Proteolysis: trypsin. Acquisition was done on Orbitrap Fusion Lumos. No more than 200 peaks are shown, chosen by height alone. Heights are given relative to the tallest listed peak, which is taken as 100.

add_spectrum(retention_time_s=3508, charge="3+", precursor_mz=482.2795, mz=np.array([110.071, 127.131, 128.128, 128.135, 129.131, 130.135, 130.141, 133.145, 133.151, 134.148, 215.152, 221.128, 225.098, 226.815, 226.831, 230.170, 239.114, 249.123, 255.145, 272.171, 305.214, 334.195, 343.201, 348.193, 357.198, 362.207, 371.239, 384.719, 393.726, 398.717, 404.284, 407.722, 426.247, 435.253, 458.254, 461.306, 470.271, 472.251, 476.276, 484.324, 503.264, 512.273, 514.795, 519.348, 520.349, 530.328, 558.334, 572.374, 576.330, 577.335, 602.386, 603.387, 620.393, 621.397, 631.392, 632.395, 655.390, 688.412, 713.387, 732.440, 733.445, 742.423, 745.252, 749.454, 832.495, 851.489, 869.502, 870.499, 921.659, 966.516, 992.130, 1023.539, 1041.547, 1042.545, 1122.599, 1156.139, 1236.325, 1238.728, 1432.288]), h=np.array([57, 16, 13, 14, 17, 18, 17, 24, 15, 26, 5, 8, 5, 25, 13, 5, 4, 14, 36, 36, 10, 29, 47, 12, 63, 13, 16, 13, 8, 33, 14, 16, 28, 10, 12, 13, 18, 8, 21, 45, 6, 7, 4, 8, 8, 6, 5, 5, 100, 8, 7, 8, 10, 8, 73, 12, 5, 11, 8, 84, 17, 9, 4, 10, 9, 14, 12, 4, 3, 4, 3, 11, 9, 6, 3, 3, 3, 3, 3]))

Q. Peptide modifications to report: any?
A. Yes. Reportable: a TMTpro tag on the N-terminus and deamidation on N3.

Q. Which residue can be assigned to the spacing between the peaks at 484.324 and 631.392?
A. Peak-to-peak difference 147.068; matches phenylalanine (F), residue mass 147.068.

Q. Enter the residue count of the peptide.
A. Length: 10 residues.

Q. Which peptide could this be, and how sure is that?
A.
1) (tmtpro)-VGN(deam)HTFLVPR: 99%

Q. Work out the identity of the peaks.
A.
| m/z | ion |
|---|---|
| 110.07 | imm(H) |
| 127.13 | reporter ion |
| 128.13 | reporter ion |
| 128.14 | reporter ion |
| 129.13 | reporter ion |
| 130.14 | reporter ion |
| 130.14 | reporter ion |
| 133.15 | reporter ion |
| 133.15 | reporter ion |
| 134.15 | reporter ion |
| 221.13 | TF-CO internal |
| 239.11 | HT internal |
| 249.12 | TF internal |
| 255.15 | y2-NH3 |
| 272.17 | y2 |
| 305.21 | intact tag |
| 348.19 | b4-H2O²⁺ |
| 357.20 | b4²⁺ |
| 362.21 | TFL internal |
| 371.24 | y3 |
| 398.72 | b5-H2O²⁺ |
| 404.28 | b1 |
| 407.72 | b5²⁺ |
| 426.25 | y7-H2O²⁺ |
| 435.25 | y7²⁺ |
| 461.31 | b2 |
| 472.25 | b6-H2O²⁺ |
| 476.28 | prec-H2O³⁺ |
| 484.32 | y4 |
| 512.27 | y9-H2O²⁺ |
| 576.33 | b3 |
| 577.34 | b3 isotope |
| 631.39 | y5 |
| 632.40 | y5 isotope |
| 713.39 | b4 |
| 732.44 | y6 |
| 733.45 | y6 isotope |
| 851.49 | y7-H2O |
| 869.50 | y7 |
| 870.50 | y7 isotope |
| 966.52 | y8-H2O |
| 1023.54 | y9-H2O |
| 1041.55 | y9 |
| 1042.55 | y9 isotope |

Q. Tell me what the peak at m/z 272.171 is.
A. The signal at m/z 272.171 is annotated y2: the last 2 residues (PR), charge 1+.